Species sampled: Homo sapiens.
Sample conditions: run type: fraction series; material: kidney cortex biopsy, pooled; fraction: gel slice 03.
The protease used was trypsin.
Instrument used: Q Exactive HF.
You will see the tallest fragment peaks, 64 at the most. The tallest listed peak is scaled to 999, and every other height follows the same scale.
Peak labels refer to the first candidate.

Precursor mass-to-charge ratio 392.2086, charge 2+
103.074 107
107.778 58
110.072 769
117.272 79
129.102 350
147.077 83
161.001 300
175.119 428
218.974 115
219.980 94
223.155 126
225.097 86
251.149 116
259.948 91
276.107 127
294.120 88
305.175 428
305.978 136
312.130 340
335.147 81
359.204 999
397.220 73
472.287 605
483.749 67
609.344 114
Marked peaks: {"110.072": "Imm-H", "147.077": "a2", "175.119": "y1", "223.155": "internal-HL-CO", "225.097": "internal-SH", "251.149": "internal-HL", "294.120": "b3-H2O", "305.175": "y5++", "312.130": "b3", "359.204": "y3", "472.287": "y4", "609.344": "y5"}
Best candidate: SSHLPSR (fairly high)
Precursor error: -1.1 ppm | Explained intensity: 71% | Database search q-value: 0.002 | Organism: Homo sapiens | Measured neutral mass: 782.403 Da